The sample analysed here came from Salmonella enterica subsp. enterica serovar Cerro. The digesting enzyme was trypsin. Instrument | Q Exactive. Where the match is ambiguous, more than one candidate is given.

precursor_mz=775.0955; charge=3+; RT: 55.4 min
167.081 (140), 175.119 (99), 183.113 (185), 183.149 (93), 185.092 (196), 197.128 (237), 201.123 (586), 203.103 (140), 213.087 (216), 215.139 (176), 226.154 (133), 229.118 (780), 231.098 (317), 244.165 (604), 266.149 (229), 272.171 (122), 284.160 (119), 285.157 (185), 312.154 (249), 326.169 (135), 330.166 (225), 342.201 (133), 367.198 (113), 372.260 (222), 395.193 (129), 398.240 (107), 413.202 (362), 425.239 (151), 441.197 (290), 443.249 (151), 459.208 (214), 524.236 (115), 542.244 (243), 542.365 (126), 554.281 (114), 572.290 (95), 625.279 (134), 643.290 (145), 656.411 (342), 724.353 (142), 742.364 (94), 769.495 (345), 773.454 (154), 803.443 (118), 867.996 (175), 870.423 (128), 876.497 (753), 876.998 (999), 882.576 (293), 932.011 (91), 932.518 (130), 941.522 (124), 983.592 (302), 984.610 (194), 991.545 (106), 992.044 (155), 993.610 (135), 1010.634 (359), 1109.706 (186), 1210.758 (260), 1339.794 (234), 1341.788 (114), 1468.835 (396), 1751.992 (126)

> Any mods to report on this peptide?
No, nothing to report.

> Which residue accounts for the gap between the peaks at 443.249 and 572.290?
Here the gap is 129.041, a match for glutamate (E) with its residue mass of 129.043.

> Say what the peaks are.
ion	m/z
y(2) +PK	244.165
y(3) +K	372.260
y(5) +GL	542.365
y(6) +N	656.411
y(7) +I	769.495
y(8) +I	882.576
y(9) +Q	1010.634
y(10) +V	1109.706
y(11) +T	1210.758
y(12) +E	1339.794
y(13) +E	1468.835
y(16) +PSV	1751.992
y(16) 2+	876.497
y(18) 2+ +TE	991.545
b(2) +ID	229.118
b(3) +I	342.201
b(4) +T	443.249
b(5) +E	572.290
y(2)-H2O	226.154
y(9)-NH3	993.610
y(17)-H2O 2+	932.011
b(4)-H2O	425.239
b(5)-H2O	554.281
a(2)	201.123
internal PS-H2O	167.081
internal PS	185.092
internal IT-H2O	197.128
internal TE-CO	203.103
internal TE-H2O	213.087
internal IT	215.139
internal TE	231.098
internal PSV-H2O	266.149
internal PSV	284.160
internal ING	285.157
internal DIT-H2O	312.154
internal DIT	330.166
internal IING	398.240
internal EPSV	413.202
internal DITE	459.208
internal PSVEE	542.244
internal PSVEET	643.290
y(16) 2+ 13C	876.998
y(17)-H2O 2+ 13C	932.518
y(18) 2+ 13C	992.044

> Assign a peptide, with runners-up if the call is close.
IDITEPSVEETVQIINGLKPK (confident)

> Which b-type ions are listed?
b2, b3, b4 and b5.

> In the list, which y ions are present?
y2, y3, y5, y6, y7, y8, y9, y10, y11, y12, y13, y16 and y18.

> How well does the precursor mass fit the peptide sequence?
m/z calculated: 775.0967. Resulting error: -1.5 ppm.

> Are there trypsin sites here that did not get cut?
There are none.